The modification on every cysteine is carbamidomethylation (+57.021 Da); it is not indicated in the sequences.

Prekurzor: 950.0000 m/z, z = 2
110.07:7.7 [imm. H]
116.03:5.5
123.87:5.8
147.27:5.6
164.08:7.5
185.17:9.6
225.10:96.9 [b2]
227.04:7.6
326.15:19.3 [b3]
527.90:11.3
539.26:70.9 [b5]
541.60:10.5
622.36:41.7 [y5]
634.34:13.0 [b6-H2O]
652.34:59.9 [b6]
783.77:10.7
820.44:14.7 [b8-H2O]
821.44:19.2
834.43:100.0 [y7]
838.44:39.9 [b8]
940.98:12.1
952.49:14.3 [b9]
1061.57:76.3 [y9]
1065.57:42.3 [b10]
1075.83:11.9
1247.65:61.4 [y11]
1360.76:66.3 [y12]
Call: SHTNVLSVNLPDNFTLK (prob. 99%)
Modifications: none
Molecular formula: C84H135N23O27
Monoisotopic mass: 1897.9898 Da
Precursor mass error: -2.3 ppm
From protein: Tryptophan 5-hydroxylase 1 (TPH1, P17752)
Position in protein: 82-98
Residues whose order the peaks leave open: S1-H2, N4-V5, S7-V8, P11-D12, N13-K17

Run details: Source organism: Homo sapiens. Proteins were digested with trypsin. Fragmentation type: HCD.